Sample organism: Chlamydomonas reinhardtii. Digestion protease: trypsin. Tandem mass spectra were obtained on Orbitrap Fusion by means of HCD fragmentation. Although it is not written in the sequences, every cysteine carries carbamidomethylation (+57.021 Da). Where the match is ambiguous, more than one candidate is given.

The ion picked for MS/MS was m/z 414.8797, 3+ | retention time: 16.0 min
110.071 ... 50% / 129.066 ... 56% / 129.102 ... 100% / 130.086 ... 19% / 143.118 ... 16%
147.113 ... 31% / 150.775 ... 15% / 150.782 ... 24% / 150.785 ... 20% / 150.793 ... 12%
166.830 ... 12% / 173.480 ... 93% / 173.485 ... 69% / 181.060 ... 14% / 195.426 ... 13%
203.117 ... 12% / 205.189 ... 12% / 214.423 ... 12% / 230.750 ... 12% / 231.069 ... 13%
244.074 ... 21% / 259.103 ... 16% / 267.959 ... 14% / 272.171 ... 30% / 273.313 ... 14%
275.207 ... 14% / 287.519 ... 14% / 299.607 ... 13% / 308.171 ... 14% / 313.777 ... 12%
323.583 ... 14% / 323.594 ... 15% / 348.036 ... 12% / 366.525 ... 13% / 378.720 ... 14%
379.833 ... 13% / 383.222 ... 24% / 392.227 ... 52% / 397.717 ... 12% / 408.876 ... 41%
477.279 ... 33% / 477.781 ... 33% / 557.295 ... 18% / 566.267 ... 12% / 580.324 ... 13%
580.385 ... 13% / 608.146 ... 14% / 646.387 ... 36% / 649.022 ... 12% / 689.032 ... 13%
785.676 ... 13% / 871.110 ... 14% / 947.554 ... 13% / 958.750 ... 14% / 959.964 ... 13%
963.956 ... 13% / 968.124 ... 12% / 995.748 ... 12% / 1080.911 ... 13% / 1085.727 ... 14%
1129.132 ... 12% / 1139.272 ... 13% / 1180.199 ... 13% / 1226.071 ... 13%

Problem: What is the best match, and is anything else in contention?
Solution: ECGLHSGNIKK - almost certain, 99%

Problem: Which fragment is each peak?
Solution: {"147.113": "y1 +K", "275.207": "y2 +K", "646.387": "y6", "392.227": "y7(2+) +H", "477.279": "y9(2+) +GL", "557.295": "y10(2+) +C", "129.102": "y1-H2O", "130.086": "y1-NH3", "383.222": "y7-H2O(2+)", "408.876": "precursor-H2O(3+)", "259.103": "SGN internal", "308.171": "GLH internal", "110.071": "immonium H", "477.781": "y9(2+) isotope"}

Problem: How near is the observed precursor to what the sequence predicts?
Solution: Computed m/z 414.8802, giving -1.1 ppm error.